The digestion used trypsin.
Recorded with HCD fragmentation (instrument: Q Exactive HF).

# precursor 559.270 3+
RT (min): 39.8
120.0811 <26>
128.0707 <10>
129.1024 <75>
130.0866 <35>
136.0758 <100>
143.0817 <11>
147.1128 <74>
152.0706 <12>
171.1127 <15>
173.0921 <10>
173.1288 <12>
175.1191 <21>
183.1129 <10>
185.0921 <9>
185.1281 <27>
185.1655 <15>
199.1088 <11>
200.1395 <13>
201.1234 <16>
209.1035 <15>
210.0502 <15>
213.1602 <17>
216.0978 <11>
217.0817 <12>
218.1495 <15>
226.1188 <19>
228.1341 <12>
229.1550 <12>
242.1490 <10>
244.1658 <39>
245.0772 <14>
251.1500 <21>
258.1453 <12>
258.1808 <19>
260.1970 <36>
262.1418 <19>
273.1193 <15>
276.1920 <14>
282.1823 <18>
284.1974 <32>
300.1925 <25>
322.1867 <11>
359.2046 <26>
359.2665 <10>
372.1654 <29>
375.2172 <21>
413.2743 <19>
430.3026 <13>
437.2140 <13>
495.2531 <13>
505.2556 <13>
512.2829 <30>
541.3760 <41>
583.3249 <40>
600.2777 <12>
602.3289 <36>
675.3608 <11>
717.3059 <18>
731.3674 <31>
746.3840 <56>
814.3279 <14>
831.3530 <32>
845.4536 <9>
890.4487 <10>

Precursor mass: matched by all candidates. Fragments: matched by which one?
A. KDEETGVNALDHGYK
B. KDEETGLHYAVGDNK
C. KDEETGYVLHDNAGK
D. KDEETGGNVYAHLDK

D; KDEETGGNVYAHLDK. A count of matched b and y ions gives 1 for A, 1 for B, 1 for C and 8 for D.

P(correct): 99%
Assigned peaks: 136.08 Imm-Y, 129.10 y1-18, 147.11 y1, 746.38 y6, 583.32 y5, 130.09 y1-17, 831.35 b8, 512.28 y4, 372.17 int. YAH, 226.12 b2-18, 262.14 y2, 717.31 b7, 814.33 b8-17, 437.21 int. AHLD, 495.25 y4-17, 216.10 int. TGG, 322.19 int. AHL, 845.45 y7